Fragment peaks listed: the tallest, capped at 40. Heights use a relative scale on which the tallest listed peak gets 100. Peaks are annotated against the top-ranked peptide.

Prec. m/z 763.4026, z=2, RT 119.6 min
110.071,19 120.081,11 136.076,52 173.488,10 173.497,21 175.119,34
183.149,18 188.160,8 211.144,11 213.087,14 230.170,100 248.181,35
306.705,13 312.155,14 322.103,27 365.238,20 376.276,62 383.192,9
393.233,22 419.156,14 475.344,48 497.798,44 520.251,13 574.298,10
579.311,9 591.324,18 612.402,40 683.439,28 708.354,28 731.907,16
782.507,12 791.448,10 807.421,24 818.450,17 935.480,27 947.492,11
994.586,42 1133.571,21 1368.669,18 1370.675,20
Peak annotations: {"immonium F": 120.08, "immonium Y": 136.08, "y1+": 175.12, "cleaved tag": 230.17, "a1+": 365.24, "b1+": 393.23, "y5-NH3+": 574.30, "b2+": 579.31, "y5+": 591.32, "b3+": 708.35, "b4+": 807.42, "y7+": 818.45, "b5+": 935.48, "y8+": 947.49, "y9+": 1133.57}
Suggested sequence: (+229.16)-YWEVQPATFR
Posterior probability: 99%
Molecular formula: C70[13C]4H105N16[15N]O18
Explained intensity: 42%
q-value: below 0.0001
Observed mass: 1524.791 Da

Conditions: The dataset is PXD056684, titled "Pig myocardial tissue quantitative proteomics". Organism(s): Sus scrofa domesticus. Recorded for this sample: strain: Large White; material: myocardial tissue. The protease here was trypsin. Mass spectrometer Orbitrap Fusion, fragmentation HCD.